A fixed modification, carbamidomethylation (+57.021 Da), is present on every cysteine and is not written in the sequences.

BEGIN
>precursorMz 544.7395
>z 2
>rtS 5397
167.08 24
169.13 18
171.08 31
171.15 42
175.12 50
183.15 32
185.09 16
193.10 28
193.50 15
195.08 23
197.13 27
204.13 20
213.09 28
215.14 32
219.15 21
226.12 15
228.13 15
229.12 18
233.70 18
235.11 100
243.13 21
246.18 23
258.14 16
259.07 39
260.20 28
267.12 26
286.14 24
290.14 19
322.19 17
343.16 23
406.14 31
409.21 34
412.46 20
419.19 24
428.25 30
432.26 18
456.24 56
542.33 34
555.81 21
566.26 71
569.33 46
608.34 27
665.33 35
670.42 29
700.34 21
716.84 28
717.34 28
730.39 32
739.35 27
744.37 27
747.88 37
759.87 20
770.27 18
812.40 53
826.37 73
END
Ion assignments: 566.26 y4 | 812.40 y6 | 175.12 y1 | 259.07 b2-H2O | 665.33 y5 | 406.14 b3-H2O | 213.09 b2-CH4SO | 419.19 y3 | 290.14 y2
Putative peptide: EM[+15.9949]FVFEDR
Confidence in the match: 99%
Formula: C48H69N11O16S | Explained intensity: 21% | Bond coverage: 6 of 7 | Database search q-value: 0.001 | Measured neutral mass: 1087.464 Da | Order taken from the database: E1-M2

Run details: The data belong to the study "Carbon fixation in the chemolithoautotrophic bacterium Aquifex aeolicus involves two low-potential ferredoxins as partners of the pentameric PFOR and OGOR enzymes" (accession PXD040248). Species sampled: Aquifex aeolicus. Shotgun proteomic profiling of the chemolithoautotrophic hyperthermophile Aquifex aeolicus grown on hydrogen, thiosulfate and CO2, to check which carbon fixation enzymes (reverse TCA cycle, putative Wood-Ljungdahl-like pathway) are produced. These two runs are duplicate total-protein extracts prepared with the S-Trap method; there is no experimental contrast. The sample: strain: VF5; material: cells; medium: SME mineral medium with H2/CO2 and thiosulfate; time: late exponential phase; extract: soluble fraction. Protein digestion was performed with trypsin. How were the spectra acquired? On Q Exactive, using HCD.